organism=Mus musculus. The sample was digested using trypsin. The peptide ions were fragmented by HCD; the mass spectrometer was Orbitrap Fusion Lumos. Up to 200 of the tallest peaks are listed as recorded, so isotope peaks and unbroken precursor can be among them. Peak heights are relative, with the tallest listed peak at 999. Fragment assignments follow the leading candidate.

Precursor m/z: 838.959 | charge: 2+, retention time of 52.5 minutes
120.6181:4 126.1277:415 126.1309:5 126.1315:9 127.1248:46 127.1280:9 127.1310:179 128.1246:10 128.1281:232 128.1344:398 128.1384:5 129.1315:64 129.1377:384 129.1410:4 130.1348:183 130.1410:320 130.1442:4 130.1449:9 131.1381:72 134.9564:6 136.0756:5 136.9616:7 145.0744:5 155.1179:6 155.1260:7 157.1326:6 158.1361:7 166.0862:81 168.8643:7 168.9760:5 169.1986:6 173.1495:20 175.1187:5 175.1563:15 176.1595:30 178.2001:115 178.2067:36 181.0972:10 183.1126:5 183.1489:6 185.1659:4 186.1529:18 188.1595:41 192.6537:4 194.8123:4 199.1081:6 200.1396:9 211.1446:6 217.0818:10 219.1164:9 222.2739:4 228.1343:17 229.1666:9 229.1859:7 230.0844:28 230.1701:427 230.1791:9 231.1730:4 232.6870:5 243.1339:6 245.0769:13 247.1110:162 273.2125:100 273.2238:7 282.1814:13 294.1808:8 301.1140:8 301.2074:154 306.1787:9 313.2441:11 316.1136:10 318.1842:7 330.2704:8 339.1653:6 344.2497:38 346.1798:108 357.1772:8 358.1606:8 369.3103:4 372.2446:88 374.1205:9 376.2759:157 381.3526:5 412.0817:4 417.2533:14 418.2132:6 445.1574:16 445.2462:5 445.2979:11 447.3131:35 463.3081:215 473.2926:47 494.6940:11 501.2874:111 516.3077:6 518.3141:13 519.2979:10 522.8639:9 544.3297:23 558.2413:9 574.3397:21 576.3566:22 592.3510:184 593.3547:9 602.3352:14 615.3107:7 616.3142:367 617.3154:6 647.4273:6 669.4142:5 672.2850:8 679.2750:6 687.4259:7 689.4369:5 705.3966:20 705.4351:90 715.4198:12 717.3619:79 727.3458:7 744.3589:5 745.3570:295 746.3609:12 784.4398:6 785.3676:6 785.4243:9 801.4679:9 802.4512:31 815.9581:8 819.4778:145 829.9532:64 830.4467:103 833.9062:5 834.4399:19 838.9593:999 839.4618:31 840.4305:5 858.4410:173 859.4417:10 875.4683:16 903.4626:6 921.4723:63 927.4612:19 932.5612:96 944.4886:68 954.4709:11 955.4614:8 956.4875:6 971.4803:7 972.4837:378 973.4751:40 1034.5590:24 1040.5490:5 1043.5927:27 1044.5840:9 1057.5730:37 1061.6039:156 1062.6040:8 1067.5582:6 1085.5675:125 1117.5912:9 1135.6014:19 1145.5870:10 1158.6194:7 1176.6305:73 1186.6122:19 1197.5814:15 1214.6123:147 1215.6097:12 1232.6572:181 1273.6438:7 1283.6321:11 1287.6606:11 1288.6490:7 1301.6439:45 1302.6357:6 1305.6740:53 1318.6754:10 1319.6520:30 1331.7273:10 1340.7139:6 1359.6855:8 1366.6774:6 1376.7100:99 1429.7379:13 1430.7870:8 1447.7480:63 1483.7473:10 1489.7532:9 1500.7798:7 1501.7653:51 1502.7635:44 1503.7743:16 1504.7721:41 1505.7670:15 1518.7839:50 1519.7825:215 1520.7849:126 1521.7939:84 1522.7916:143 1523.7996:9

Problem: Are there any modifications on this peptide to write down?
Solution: Yes, report a TMT 6/10/11-plex tag on the N-terminus and a TMT 6/10/11-plex tag on K11.

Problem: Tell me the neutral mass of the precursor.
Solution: With 1.00728 as the proton mass, (m/z − 1.00728) × 2 = 1675.903 Da.

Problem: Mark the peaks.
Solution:
- 376.2759: y1 +K(+229.16)
- 463.3081: y2 +S
- 592.3510: y3 +E
- 705.4351: y4 +I
- 819.4778: y5 +N
- 932.5612: y6 +L
- 1061.6039: y7 +E
- 1176.6305: y8 +D
- 1305.6740: y9 +E
- 1376.7100: y10 +A
- 301.2074: b1 +(+229.16)-A
- 372.2446: b2 +A
- 501.2874: b3 +E
- 616.3142: b4 +D
- 745.3570: b5 +E
- 858.4410: b6 +L
- 972.4837: b7 +N
- 1085.5675: b8 +I
- 1214.6123: b9 +E
- 1301.6439: b10 +S
- 445.2979: y2-H2O
- 574.3397: y3-H2O
- 687.4259: y4-H2O
- 801.4679: y5-H2O
- 802.4512: y5-NH3
- 1043.5927: y7-H2O
- 1158.6194: y8-H2O
- 1287.6606: y9-H2O
- 1359.6855: y10-NH3
- 727.3458: b5-H2O
- 954.4709: b7-H2O
- 955.4614: b7-NH3
- 1067.5582: b8-H2O
- 1197.5814: b9-NH3
- 1283.6321: b10-H2O
- 273.2125: a1
- 344.2497: a2
- 473.2926: a3
- 717.3619: a5
- 944.4886: a7
- 1057.5730: a8
- 1186.6122: a9
- 1273.6438: a10
- 829.9532: p-H2O^2
- 830.4467: p-NH3^2
- 838.9593: p^2
- 200.1396: internal LN-CO
- 217.0818: internal ES
- 228.1343: internal LN
- 243.1339: internal EL
- 245.0769: internal ED
- 316.1136: internal AED
- 339.1653: internal ELN-H2O
- 357.1772: internal ELN
- 358.1606: internal DEL
- 374.1205: internal EDE
- 445.1574: internal AEDE
- 230.1701: cleaved tag
- 126.1277: reporter ion
- 126.1309: reporter ion
- 126.1315: reporter ion
- 127.1248: reporter ion
- 127.1280: reporter ion
- 127.1310: reporter ion
- 128.1246: reporter ion
- 128.1281: reporter ion
- 128.1344: reporter ion
- 128.1384: reporter ion
- 129.1315: reporter ion
- 129.1377: reporter ion
- 129.1410: reporter ion
- 130.1348: reporter ion
- 130.1410: reporter ion
- 130.1442: reporter ion
- 130.1449: reporter ion
- 131.1381: reporter ion
- 231.1730: cleaved tag+i
- 593.3547: y3+i
- 617.3154: b4+i
- 746.3609: b5+i
- 839.4618: p^2+i
- 859.4417: b6+i
- 1062.6040: y7+i
- 1215.6097: b9+i

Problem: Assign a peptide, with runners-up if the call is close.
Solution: (+229.16)-AAEDELNIESK(+229.16)
Probability: 0.99
Competing matches: none in contention

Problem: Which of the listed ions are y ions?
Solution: y1, y2, y3, y4, y5, y6, y7, y8, y9 and y10.

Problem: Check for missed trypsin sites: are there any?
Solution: Zero.